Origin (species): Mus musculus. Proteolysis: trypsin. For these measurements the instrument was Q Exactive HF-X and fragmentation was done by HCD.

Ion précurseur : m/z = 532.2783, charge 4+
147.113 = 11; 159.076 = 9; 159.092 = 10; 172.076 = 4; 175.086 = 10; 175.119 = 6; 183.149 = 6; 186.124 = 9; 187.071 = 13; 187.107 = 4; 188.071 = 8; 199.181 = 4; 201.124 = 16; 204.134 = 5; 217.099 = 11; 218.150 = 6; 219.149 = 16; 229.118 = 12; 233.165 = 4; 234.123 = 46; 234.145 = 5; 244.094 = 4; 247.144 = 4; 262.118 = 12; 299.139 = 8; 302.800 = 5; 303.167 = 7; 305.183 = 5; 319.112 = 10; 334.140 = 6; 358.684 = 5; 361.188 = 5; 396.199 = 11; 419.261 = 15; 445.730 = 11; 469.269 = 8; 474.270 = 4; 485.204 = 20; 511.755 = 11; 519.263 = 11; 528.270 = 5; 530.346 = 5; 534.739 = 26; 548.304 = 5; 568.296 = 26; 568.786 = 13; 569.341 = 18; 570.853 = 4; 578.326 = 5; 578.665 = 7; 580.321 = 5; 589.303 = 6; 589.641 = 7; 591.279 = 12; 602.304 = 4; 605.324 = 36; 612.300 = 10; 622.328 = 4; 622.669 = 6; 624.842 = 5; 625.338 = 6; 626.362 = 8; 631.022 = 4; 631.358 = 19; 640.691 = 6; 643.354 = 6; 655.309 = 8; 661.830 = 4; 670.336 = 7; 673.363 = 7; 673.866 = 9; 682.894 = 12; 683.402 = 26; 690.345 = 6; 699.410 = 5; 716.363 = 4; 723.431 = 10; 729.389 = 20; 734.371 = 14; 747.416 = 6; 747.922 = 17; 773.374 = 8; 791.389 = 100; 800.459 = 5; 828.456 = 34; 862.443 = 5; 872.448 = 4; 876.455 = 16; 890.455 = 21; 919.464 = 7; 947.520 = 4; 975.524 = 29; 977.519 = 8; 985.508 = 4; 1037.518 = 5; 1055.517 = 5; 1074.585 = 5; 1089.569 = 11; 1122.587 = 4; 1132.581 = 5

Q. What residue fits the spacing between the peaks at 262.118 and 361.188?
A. Subtraction gives 99.070, which matches the residue mass of valine (V) (99.068).

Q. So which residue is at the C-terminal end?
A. Lysine, K.

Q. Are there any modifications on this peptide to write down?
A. No, none.

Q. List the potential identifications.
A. NFVTRVSVGEFVGEGEGKSK
Conf.: 0.99
Next best: -

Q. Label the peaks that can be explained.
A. y8 791.39, a2 234.12, y6 605.32, y9 890.46, y4 419.26, y7 734.37, b2 262.12, y8(2+) 396.20, b10 1089.57, y10(2+) 519.26, y1 147.11, y9(2+) 445.73, y12(2+) 612.30, y8-18 773.37, y17(3+) iso1 589.64, y6(2+) 303.17, y17(3+) 589.30, internal GEF 334.14, y10 1037.52, y5 548.30, b3 361.19, y7-18(2+) 358.68, y2 234.15, y13(2+) 661.83, y7-18 716.36, y9-18 872.45, y18(3+) 622.33, internal GEG 244.09

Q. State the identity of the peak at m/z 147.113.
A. What appears at m/z 147.113 is y1, namely the last residue (K), charge 1+.